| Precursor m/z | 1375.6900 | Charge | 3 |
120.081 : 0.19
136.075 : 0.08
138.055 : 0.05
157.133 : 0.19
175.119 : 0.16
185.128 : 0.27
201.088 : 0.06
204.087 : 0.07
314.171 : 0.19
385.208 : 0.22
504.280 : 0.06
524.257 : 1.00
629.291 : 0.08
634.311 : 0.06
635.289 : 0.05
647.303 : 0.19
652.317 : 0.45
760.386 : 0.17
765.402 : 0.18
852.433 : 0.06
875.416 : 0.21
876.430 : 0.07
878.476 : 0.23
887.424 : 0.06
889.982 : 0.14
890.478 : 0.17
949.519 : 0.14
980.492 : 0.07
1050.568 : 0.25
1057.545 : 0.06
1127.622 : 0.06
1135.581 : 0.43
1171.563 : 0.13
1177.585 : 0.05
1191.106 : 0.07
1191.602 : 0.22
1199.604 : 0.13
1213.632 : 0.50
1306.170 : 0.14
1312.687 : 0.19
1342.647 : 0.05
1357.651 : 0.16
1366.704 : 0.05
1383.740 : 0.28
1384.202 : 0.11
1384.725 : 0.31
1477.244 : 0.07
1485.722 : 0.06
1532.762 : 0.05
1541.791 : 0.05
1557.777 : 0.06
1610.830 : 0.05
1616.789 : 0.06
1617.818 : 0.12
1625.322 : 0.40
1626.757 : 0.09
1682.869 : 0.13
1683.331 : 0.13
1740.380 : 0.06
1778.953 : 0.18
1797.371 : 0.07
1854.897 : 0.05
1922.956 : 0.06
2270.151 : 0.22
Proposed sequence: ALEAFDLDPAQWGVNVQPYSGSPANLAVYTALLQPHDR at M+1
Chance of being right: 90%
Formula: C187H279N49O57; Theoretical neutral mass: 4123.0439 Da; Share of listed intensity explained: 81%; Bond coverage: 22 of 37; From protein: Serine hydroxymethyltransferase, mitochondrial (SHMT2, P34897); Organism: Homo sapiens; Order not fixed by the main ion series: A1-L2, F5-D6, P9-Q11, G13-V14, N15-V16, P18-S22, P23-L26, P35-D37
Explained peaks: 524.257 (y4); 1213.632 (y10); 652.317 (y5); 1135.581 (y21^2); 1625.322 (y30^2); 1383.740 (y12); 185.128 (b2); 1050.568 (y9); 878.476 (y7); 1191.602 (y22-NH3^2 iso1); 2270.151 (y21); 385.208 (b4); 875.416 (b8); 120.081 (imm. F); 157.133 (a2); 314.171 (b3); 1312.687 (y11); 647.303 (b6); 1778.953 (y16); 765.402 (y6); 890.478 (y16^2 iso1); 760.386 (b7); 1357.651 (b12); 175.119 (y1); 889.982 (y16^2); 949.519 (y8); 1306.170 (y24^2); 1171.563 (b11); 1199.604 (y22^2); 1384.202 (y26^2); 136.075 (imm. Y); 629.291 (b6-H2O); 1191.106 (y22-NH3^2); 1477.244 (y27^2); 634.311 (y5-H2O); 201.088 (int(EA)); 1854.897 (b17); 635.289 (y5-NH3); 1532.762 (y28-NH3^2); 1366.704 (y12-NH3)

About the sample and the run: The sample derives from Homo sapiens. The study compares protein turnover and steady-state protein levels between the diploid RPE-1 cell line and a trisomic derivative. Fully SILAC-labelled cells were pulsed with azidohomoalanine (AHA) and chased for several time points, and steady-state levels were compared by standard SILAC mixing of the two cell lines. Experimental condition: material: cells; time: 8 h chase. enzyme=trypsin. The data were collected using HCD fragmentation.